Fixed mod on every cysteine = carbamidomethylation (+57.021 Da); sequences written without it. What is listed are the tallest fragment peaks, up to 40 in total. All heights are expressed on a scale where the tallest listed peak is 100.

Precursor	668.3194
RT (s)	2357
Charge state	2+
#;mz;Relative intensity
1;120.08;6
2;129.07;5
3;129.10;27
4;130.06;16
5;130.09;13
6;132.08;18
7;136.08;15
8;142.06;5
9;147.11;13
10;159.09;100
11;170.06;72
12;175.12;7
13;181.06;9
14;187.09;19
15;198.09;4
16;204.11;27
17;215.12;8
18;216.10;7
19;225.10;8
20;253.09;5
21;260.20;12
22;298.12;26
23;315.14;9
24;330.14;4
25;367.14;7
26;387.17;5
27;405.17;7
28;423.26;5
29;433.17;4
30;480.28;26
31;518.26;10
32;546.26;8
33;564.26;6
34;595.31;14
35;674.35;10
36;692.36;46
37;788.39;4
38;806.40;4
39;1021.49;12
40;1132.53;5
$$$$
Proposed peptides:
- WQSQNPN[Deamidated]GYLK 99%
Mods: deamidation on N7
Molecular formula: C60H86N16O19
Monoisotopic mass: 1334.6255 Da
Precursor error: -0.9 ppm
Bond coverage: 8 of 10
From protein: UDP-glucose 4-epimerase (galE, B4F0A8)
Residues: 328-338
Protein's organism: Proteus mirabilis
Measured neutral mass: 1334.624 Da
Residues whose order the peaks leave open: W1-Q2, S3-Q4
Peak annotations: 129.10: y1-H2O, 130.09: y1-NH3, 136.08: immonium Y, 147.11: y1, 159.09: immonium W, 198.09: internal-QS-H2O, 216.10: internal-QS, 260.20: y2, 298.12: b2-NH3, 315.14: b2, 330.14: internal-SQN, 423.26: y3, 433.17: internal-PN[Deamidated]GY, 480.28: y4, 546.26: internal-PN[Deamidated]GYL, 595.31: y5, 692.36: y6, 806.40: y7, 1021.49: y9, 1132.53: y10-NH3

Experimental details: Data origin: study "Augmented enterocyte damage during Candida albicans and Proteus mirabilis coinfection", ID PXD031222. Species in the dataset: Candida albicans and Proteus mirabilis HI4320. Experimental condition: strain: HI4320; medium: KBM cell culture medium; treatment: none (unconditioned medium); time: 5 h. The peptides come from proteins digested with trypsin. Spectra were acquired on Q Exactive HF.